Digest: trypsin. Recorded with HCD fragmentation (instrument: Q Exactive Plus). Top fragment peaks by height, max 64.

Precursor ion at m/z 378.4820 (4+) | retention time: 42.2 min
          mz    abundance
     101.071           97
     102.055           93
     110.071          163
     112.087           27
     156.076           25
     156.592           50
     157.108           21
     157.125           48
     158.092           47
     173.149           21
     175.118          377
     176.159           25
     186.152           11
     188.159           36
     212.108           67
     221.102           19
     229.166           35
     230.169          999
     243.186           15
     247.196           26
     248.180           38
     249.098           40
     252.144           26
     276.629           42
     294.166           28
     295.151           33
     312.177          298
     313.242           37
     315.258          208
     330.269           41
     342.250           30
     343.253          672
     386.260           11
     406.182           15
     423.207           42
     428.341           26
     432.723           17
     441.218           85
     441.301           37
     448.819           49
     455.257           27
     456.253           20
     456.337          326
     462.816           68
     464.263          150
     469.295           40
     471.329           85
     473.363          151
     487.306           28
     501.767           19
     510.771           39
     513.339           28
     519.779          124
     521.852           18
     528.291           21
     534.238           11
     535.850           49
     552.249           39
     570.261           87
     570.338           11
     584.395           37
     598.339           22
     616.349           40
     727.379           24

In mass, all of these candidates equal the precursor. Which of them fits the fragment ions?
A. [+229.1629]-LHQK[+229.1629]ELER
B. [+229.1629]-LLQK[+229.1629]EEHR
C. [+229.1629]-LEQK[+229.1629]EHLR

B
Matched ions (b and y): 2 for A, 12 for B and 2 for C.

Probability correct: 0.99
Assignments:
y1 +R: 175.118
y2 +H: 312.177
y2^2: 156.592
y3 +E: 441.218
y4 +E: 570.261
y5^2 +K[+229.1629]: 464.263
y6^2 +Q: 528.291
b1 +[+229.1629]-L: 343.253
b2 +L: 456.337
b3 +Q: 584.395
b4^2 +K[+229.1629]: 471.329
b5^2 +E: 535.850
y1-H2O: 157.108
y1-NH3: 158.092
y2-H2O: 294.166
y2-NH3: 295.151
y3-H2O: 423.207
y3-H2O^2: 212.108
y4-H2O: 552.249
y4-H2O^2: 276.629
y5-H2O^2: 455.257
y6-NH3^2: 519.779
b4-NH3^2: 462.816
a1: 315.258
a2: 428.341
int K[+229.1629]E-H2O: 469.295
int K[+229.1629]E: 487.306
int K[+229.1629]EE-H2O: 598.339
int K[+229.1629]EE: 616.349
imm(Q): 101.071
imm(E): 102.055
imm(H): 110.071
imm(R-NH3): 112.087
whole tag: 230.169